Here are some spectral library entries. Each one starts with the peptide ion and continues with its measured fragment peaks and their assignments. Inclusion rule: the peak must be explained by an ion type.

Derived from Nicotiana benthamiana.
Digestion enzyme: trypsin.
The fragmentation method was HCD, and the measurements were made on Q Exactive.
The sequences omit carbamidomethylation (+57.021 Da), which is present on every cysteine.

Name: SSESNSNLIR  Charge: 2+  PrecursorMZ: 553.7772
157.061 [20.4] = b2-H2O
175.071 [20.6] = b2
175.119 [50.4] = y1
189.087 [8.7] = internal SE-CO
199.071 [15.4] = internal SE-H2O
217.082 [9.3] = internal SE
286.103 [26.3] = b3-H2O
288.203 [18.0] = y2
401.287 [14.1] = y3
515.333 [16.9] = y4
602.367 [32.4] = y5
716.407 [38.9] = y6
786.409 [10.5] = y7-NH3
803.437 [100.0] = y7
914.466 [10.5] = y8-H2O
932.478 [45.9] = y8
Estimated confidence: 99%

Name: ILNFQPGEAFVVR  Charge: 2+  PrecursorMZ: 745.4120
175.119 [9.2] = y1
199.180 [12.9] = a2
200.139 [3.9] = internal LN-CO
227.175 [12.2] = b2
228.133 [9.2] = internal LN
234.124 [8.6] = internal NF-CO
262.118 [6.6] = internal NF
276.134 [4.3] = internal FQ
341.218 [17.9] = b3
390.175 [7.6] = internal NFQ
460.292 [3.8] = a4
488.288 [5.2] = b4
591.360 [5.2] = y5
777.422 [17.1] = y7
874.477 [100.0] = y8
985.511 [6.2] = y9-NH3
1002.536 [16.5] = y9
1149.605 [13.1] = y10
1263.643 [11.2] = y11
Estimated confidence: 99%